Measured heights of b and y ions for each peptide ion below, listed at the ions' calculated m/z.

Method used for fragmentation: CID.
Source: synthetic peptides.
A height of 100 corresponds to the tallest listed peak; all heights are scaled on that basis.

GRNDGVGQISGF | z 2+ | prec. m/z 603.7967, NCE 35
214.1299 3 b2
223.1077 13 y2
300.1484 2 b6^2+
310.1397 31 y3
328.1728 7 b3
392.6884 2 b8^2+
423.2238 23 y4
443.1997 24 b4
449.2305 12 b9^2+
492.7465 41 b10^2+
500.2212 12 b5
521.2573 49 b11^2+
551.2824 7 y5
575.2860 8 y11^2+
608.3038 2 y6
656.3110 11 b7
707.3723 6 y7
764.3937 7 y8
784.3696 50 b8
879.4207 10 y9
897.4537 100 b9
984.4857 18 b10
993.4636 5 y10
1041.5072 6 b11

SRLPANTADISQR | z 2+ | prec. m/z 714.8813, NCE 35
244.1404 4 b2
303.1775 2 y2
357.2245 4 b3
390.2096 3 y3
503.2936 86 y4
525.3143 1 b5
536.7727 4 y10^2+
593.3148 2 y11^2+
618.3206 4 y5
639.3573 3 b6
671.3653 1 y12^2+
689.3577 3 y6
740.4050 1 b7
790.4053 4 y7
811.4421 4 b8
904.4483 4 y8
926.4690 100 b9
975.4854 3 y9
1039.5531 8 b10
1072.5382 22 y10
1126.5851 3 b11
1185.6222 11 y11
1254.6437 7 b12

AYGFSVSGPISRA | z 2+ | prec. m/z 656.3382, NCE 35
235.1077 4 b2
246.1561 2 y2
292.1292 9 b3
333.1881 10 y3
393.7271 3 y8^2+
437.2431 2 y9^2+
439.1976 8 b4
510.7773 5 y10^2+
526.2296 7 b5
539.2880 13 y11^2+
543.3250 26 y5
600.3464 61 y6
611.8144 17 b12^2+
620.8196 6 y12^2+
625.2980 22 b6
687.3784 100 y7
712.3301 10 b7
769.3515 5 b8
786.4468 26 y8
873.4789 46 y9
979.4883 7 b10
1020.5472 5 y10
1066.5204 2 b11
1077.5687 16 y11

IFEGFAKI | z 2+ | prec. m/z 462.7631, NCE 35
132.1019 2 y1
260.1969 6 y2
261.1598 43 b2
331.2340 5 y3
332.6869 1 y6^2+
390.2024 12 b3
397.2158 17 b7^2+
406.2211 3 y7^2+
447.2238 3 b4
478.3024 4 y4
535.3239 27 y5
594.2922 5 b5
664.3665 100 y6
665.3293 45 b6
793.4243 29 b7
811.4349 15 y7

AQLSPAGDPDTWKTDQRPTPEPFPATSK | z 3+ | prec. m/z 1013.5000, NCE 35
313.1870 1 b3
400.2191 4 b4
503.2824 2 y5
568.3090 2 b6
728.3832 18 y13^2+
740.3574 10 b8
747.4036 4 y7
785.8966 1 y14^2+
792.3704 1 b15^2+
836.4205 1 y15^2+
837.4101 5 b9
856.3997 1 b16^2+
876.4462 2 y8
900.4680 3 y16^2+
934.4503 4 b17^2+
952.4371 3 b10
973.4989 3 y9
982.9767 4 b18^2+
993.5076 5 y17^2+
1044.0315 11 y18^2+
1146.5482 5 b21^2+
1150.0713 83 y20^2+
1171.5994 2 y11
1207.5848 5 y21^2+
1236.0955 11 y22^2+
1268.6088 5 b23^2+
1271.6140 7 y23^2+
1320.1405 100 y24^2+
1352.6537 1 b25^2+
1363.6565 34 y25^2+
1420.1985 23 y26^2+
1455.7590 5 y13
1583.7336 7 b15

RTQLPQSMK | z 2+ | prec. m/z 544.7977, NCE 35
258.1561 4 b2
278.1533 16 y2
295.6520 4 y5^2+
298.6794 2 b5^2+
362.7086 5 b6^2+
365.1853 37 y3
386.2146 11 b3
406.2247 22 b7^2+
416.2233 4 y7^2+
466.7471 2 y8^2+
471.7449 31 b8^2+
493.2439 2 y4
499.2987 100 b4
590.2966 57 y5
596.3515 5 b5
703.3807 6 y6
724.4100 49 b6
811.4421 49 b7
831.4393 2 y7
932.4870 6 y8
942.4825 65 b8

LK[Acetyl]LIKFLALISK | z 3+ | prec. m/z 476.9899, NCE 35
142.6021 2 b2^2+
147.1128 3 y1
174.1181 1 y3^2+
199.1441 4 b3^2+
230.6601 12 y4^2+
234.1448 14 y2
255.6861 2 b4^2+
266.1787 6 y5^2+
284.1969 20 b2
319.7336 7 b5^2+
322.7207 3 y6^2+
347.2289 27 y3
393.2678 16 b6^2+
396.2549 12 y7^2+
397.2809 29 b3
449.8098 46 b7^2+
460.3130 95 y4
485.3284 5 b8^2+
510.3650 33 b4
516.8444 12 y9^2+
531.3501 68 y5
541.8704 10 b9^2+
573.3865 100 y10^2+
598.4125 7 b10^2+
638.4600 1 b5
641.9285 12 b11^2+
644.4341 65 y6
658.4392 32 y11^2+
785.5284 20 b6
791.5026 13 y7
898.6124 3 b7
919.5975 3 y8
969.6495 1 b8
1082.7336 1 b9

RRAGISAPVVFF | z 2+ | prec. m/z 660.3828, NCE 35
313.2095 24 b2
356.7143 5 b7^2+
384.2466 3 b3
405.2407 20 b8^2+
412.2231 3 y3
441.2681 44 b4
454.7749 52 b9^2+
504.3091 100 b10^2+
511.2915 1 y4
554.3521 4 b5
577.8433 70 b11^2+
582.3322 1 y11^2+
608.3442 11 y5
641.3842 3 b6
679.3813 3 y6
712.4213 11 b7
766.4134 1 y7
809.4741 2 b8
879.4974 1 y8
908.5425 14 b9
1007.6109 12 b10
1154.6793 2 b11
1163.6571 2 y11